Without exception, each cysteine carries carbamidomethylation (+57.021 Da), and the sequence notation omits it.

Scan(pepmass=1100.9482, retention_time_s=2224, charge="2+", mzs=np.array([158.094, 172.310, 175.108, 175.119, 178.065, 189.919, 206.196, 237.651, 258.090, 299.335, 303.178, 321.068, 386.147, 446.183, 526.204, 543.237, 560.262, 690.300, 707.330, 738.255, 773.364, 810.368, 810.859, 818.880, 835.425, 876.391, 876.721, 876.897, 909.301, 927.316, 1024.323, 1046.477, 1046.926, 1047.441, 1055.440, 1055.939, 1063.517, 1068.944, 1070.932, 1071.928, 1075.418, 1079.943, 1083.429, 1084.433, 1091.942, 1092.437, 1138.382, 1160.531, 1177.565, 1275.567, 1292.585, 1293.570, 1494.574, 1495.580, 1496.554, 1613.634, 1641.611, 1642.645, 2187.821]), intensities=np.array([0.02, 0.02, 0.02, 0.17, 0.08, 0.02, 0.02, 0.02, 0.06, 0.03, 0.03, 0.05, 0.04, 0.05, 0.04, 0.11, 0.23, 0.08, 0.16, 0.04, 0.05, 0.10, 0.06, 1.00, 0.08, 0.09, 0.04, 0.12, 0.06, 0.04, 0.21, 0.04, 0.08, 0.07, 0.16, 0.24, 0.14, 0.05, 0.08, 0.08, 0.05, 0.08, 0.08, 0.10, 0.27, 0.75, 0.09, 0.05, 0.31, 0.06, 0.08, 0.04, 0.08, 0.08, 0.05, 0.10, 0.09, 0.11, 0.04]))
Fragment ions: 158.094: y(1)-NH3+ | 175.119: y(1)+ | 258.090: internal PC | 303.178: y(2)+ | 321.068: b(2)+ | 386.147: internal PCQ | 446.183: y(3)-NH3+ | 543.237: y(4)-NH3+ | 560.262: y(4)+ | 690.300: y(5)-NH3+ | 707.330: y(5)+ | 810.368: y(13)-NH3++ | 818.880: y(13)++ | 835.425: y(6)+ | 876.391: y(14)++ | 876.897: y(14)++ isotope | 909.301: b(7)+ | 1024.323: b(8)+ | 1063.517: y(8)+ | 1091.942: parent-H2O++ | 1092.437: parent-NH3++ | 1138.382: b(9)+ | 1160.531: y(9)-NH3+ | 1177.565: y(9)+ | 1275.567: y(10)-NH3+ | 1292.585: y(10)+ | 1494.574: b(12)+ | 1495.580: b(12)+ isotope | 1613.634: a(13)+ | 1641.611: b(13)+
Possible peptides:
1. CCEDGMRDNPMKFPCQR [almost certain]
Formula: C86H137N29O29S5 | Intensity explained: 72% | Cleavages seen: 11 of 16 | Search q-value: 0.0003 | Precursor neutral mass: 2199.882 Da

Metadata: The biological source of the sample is Bos taurus. Denatured in 6 M guanidine-HCl with DTT, alkylated with iodoacetamide, desalted, trypsin digested overnight (50:1), C18 desalted; 1 pmol analysed by nanoflow LC-MS/MS on a Q Exactive. Sample conditions: material: commercial serum albumin preparation; commercial source: Merck-Sigma; extract: reduced, carbamidomethylated, trypsin digest. Proteins were proteolysed with trypsin. Note that the data were acquired on Q Exactive with HCD fragmentation.